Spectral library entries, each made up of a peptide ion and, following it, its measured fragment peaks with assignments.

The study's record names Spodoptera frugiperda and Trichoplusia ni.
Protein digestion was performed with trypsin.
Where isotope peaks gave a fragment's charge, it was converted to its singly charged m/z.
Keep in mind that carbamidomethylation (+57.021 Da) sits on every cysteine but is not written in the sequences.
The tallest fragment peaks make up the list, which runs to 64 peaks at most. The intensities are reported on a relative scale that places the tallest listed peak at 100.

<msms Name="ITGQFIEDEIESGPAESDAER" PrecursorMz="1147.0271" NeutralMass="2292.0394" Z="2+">
<mass>1894.829 1893.855 1746.768 1728.764 1633.684 1615.676 1504.641 1486.624 1389.615 1371.599 1260.573 1129.478 1033.481 1018.445 1015.475 1000.443 931.414 920.402 914.396 904.442 902.385 886.420 874.393 791.360 789.419 747.360 706.300 676.330 660.377 658.317 634.271 615.357 577.259 547.289 530.264 529.277 519.293 512.252 502.267 490.228 487.205 446.240 434.204 417.177 416.193 406.209 400.219 390.205 375.199 358.161 355.199 333.156 317.187 304.162 289.188 287.135 261.160 254.149 233.165 215.139 187.144 186.088 176.103 175.119</mass>
<y>19 12 55 5 100 23 62 6 40 11 48 18 5 76 2 3 54 4 3 5 3 3 31 3 3 3 9 6 5 3 3 4 22 22 7 5 11 4 11 5 3 3 20 3 3 5 14 3 25 3 2 10 3 4 10 21 5 3 5 12 5 9 3 10</y>
<ion>"" "y17" "y16" "y16-H2O" "y15" "y15-H2O" "y14" "y14-H2O" "y13" "y13-H2O" "y12" "y11-H2O" "b9" "y10" "b9-H2O" "y10-H2O" "y9" "" "" "b8" "" "" "y8" "" "b7" "" "y6" "" "b6" "" "" "" "y5" "b5" "b5-NH3" "b5-H2O" "a5" "" "" "y4" "internal-IEDE" "internal-GQFI" "internal-TGQF" "" "" "" "b4" "internal-FIE" "y3" "internal-IED" "" "internal-GQF" "" "y2" "" "y2-NH3" "internal-FI" "b3-H2O" "internal-FI-CO" "b2" "a2" "internal-GQ" "" "y1"</ion>
</msms>
Assignment confidence: 0.99

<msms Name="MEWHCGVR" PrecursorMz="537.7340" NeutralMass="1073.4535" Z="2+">
<mass>943.421 887.438 823.414 814.378 710.329 633.356 628.298 527.732 520.297 519.311 504.109 502.286 495.299 493.297 491.240 476.271 475.285 463.708 463.213 458.257 416.035 415.039 399.179 372.224 360.027 359.028 345.977 345.199 344.975 344.196 341.018 331.209 314.653 299.059 289.204 288.203 281.049 272.180 271.177 261.090 250.126 249.123 239.094 233.095 231.112 223.106 223.063 222.085 221.128 188.074 175.119 167.055 159.092 158.092 156.113 151.042 150.045 149.045 120.080</mass>
<y>7 1 1 28 4 1 18 1 43 30 13 7 2 23 14 1 2 2 1 2 35 9 6 9 11 5 5 9 2 4 1 3 7 100 2 2 31 16 16 2 4 2 1 6 2 2 2 1 2 1 35 4 10 5 1 1 2 10 1</y>
<ion>"y7" "" "" "y6" "" "" "y5" "" "" "" "" "" "" "" "y4" "" "" "" "y7-H2O++" "" "" "" "y6-NH3++" "" "" "" "" "" "" "" "" "y3" "y5++" "" "" "" "" "" "" "b2" "" "" "" "a2" "" "" "" "" "" "" "y1" "" "immonium W" "y1-NH3" "" "" "" "" ""</ion>
</msms>
Assignment confidence: 0.99